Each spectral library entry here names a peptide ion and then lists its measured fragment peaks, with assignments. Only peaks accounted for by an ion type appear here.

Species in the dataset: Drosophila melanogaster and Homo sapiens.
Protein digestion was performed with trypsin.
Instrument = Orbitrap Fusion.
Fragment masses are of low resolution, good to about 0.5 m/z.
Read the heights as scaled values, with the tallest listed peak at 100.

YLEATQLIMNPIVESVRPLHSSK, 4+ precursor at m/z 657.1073
129.1: 11 = y_1-H2O
136.1: 26 = imm Y
147.1: 6 = y_1
249.2: 27 = a_2
277.1: 12 = b_2
321.2: 7 = y_3
477.3: 6 = b_4
483.8: 21 = y_13+++
505.9: 6 = y_9++
570.4: 7 = y_10++
619.9: 25 = y_11++
668.3: 8 = y_6
676.5: 13 = y_12++
688.3: 9 = b_6-H2O
706.3: 14 = b_6
707.3: 6 = b_6 iso1
716.1: 11 = y_13-H2O++
725.0: 100 = y_13++
782.0: 43 = y_14++
801.3: 6 = b_7-H2O
819.3: 17 = b_7
820.3: 11 = b_7 iso1
847.6: 46 = y_15++
904.1: 18 = y_16++
960.7: 9 = y_17++
1010.5: 5 = y_9
1139.4: 8 = y_10
1140.5: 5 = y_10 iso1
Posterior probability: 99%

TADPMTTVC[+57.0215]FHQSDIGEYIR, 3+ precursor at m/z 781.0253
120.1: 9 = imm F
136.1: 15 = imm Y
145.1: 66 = a_2
155.1: 8 = b_2-H2O
173.1: 53 = b_2
175.1: 14 = y_1
288.1: 43 = y_2
451.2: 12 = y_3
609.3: 18 = y_10++ or y_15+++
637.3: 19 = y_5
638.2: 9 = y_5 iso1
685.4: 36 = y_17+++
723.8: 9 = y_18+++
750.3: 22 = y_6
751.3: 10 = y_6 iso1
763.3: 23 = y_12++
812.5: 24 = y_13++
863.0: 50 = y_14++
865.4: 9 = y_7
904.4: 9 = y_15-H2O++
913.6: 100 = y_15++
952.4: 25 = y_8
953.4: 14 = y_8 iso1
979.1: 41 = y_16++
1027.6: 85 = y_17++ or b_18++
1080.4: 22 = y_9
1081.5: 16 = y_9 iso1
1085.1: 28 = y_18++
1217.4: 10 = y_10
1218.5: 7 = y_10 iso1
Posterior probability: 99%

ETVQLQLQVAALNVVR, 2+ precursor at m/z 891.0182
175.1: 23 = y_1
213.1: 16 = b_2-H2O
231.1: 13 = b_2
274.2: 13 = y_2
312.2: 25 = b_3-H2O
330.1: 11 = b_3
440.2: 29 = b_4-H2O
458.2: 25 = b_4
487.3: 35 = y_4
553.2: 20 = b_5-H2O
571.3: 17 = b_5
600.3: 28 = y_5
671.4: 43 = y_6
672.3: 12 = y_6 iso1
681.3: 15 = b_6-H2O
699.2: 15 = b_6
742.4: 76 = y_7
743.4: 22 = y_7 iso1
794.3: 12 = b_7-H2O
812.3: 12 = b_7
841.5: 66 = y_8
842.4: 19 = y_8 iso1
969.5: 100 = y_9
970.4: 31 = y_9 iso1
1082.6: 92 = y_10
1083.5: 45 = y_10 iso1
1210.6: 67 = y_11
1211.6: 29 = y_11 iso1
1323.7: 16 = y_12
Posterior probability: 99%